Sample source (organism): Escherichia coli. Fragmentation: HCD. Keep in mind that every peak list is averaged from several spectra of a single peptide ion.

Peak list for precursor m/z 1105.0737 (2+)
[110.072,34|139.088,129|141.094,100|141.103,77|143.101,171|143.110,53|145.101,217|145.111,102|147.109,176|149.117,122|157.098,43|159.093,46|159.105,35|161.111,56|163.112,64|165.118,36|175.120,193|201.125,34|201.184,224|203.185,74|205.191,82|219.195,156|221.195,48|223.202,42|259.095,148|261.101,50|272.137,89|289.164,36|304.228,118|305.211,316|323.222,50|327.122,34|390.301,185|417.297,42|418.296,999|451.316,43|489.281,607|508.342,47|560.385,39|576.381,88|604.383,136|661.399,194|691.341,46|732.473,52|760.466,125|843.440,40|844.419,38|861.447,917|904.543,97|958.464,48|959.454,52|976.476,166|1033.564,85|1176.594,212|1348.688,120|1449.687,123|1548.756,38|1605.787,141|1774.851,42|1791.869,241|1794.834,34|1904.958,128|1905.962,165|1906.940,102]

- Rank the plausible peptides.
  [iTRAQ8plex]-IWGVTGDSLN[Deamidated]GLSDSLNR, near certain, 99%

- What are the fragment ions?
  {"157.098": "int(GV)", "159.093": "imm. W", "175.120": "y1", "201.125": "int(VT)", "272.137": "y2-NH3", "289.164": "y2", "305.211": "whole tag", "390.301": "a1", "418.296": "b1", "489.281": "y4", "576.381": "a2", "604.383": "b2", "661.399": "b3", "691.341": "y6", "732.473": "a4", "760.466": "b4", "843.440": "y8-H2O", "844.419": "y8-NH3", "861.447": "y8", "958.464": "y9-H2O", "959.454": "y9-NH3", "976.476": "y9", "1033.564": "b7", "1176.594": "y11", "1449.687": "y14", "1548.756": "y15", "1605.787": "y16", "1774.851": "y17-NH3", "1791.869": "y17"}

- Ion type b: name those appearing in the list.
  b1, b2, b3, b4 and b7.

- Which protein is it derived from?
  Pyruvate dehydrogenase [ubiquinone] (poxB, P07003), residues 21 to 38.